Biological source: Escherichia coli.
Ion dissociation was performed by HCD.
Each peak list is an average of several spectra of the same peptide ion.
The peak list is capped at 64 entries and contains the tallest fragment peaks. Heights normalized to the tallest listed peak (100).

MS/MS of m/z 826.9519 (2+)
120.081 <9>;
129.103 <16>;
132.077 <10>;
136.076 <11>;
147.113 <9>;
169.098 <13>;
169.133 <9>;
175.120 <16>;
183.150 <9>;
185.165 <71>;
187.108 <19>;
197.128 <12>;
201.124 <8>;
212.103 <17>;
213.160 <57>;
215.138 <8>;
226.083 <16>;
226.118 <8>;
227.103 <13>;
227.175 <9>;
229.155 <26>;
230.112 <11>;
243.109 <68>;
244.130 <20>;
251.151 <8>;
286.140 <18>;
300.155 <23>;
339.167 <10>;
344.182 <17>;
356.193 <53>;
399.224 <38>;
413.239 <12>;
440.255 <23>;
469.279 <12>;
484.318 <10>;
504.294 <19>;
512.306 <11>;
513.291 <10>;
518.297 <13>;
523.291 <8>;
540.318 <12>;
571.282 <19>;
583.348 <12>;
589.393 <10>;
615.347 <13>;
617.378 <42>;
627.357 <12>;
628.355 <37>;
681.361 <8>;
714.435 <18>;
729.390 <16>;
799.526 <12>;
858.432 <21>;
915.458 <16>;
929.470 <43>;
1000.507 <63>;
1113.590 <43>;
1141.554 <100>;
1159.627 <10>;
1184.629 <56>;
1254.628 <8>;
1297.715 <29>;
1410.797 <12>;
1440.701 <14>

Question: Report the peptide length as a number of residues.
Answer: It has 15 residues.

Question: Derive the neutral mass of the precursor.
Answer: Applying (m/z − 1.00728) × 2 yields 1651.889 Da.

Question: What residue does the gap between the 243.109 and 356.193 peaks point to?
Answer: The match is leucine or isoleucine (L/I): gap 113.084, residue mass 113.084.

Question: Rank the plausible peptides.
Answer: NQLLALAAENPELTR 99%

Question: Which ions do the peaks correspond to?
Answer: 243.11: b2; 1000.51: y9; 1184.63: y11; 356.19: b3; 1113.59: y10; 929.47: y8; 1297.72: y12; 858.43: y7; 344.18: internal-ELT; 729.39: y6; 175.12: y1; 226.08: b2-17; 615.35: y5; 518.30: y4; 469.28: b4; 1410.80: y13; 540.32: b5; 339.17: b3-17; 523.29: b5-17

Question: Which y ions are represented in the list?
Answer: y1, y4, y5, y6, y7, y8, y9, y10, y11, y12 and y13.

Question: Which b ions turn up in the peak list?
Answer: b2, b3, b4 and b5.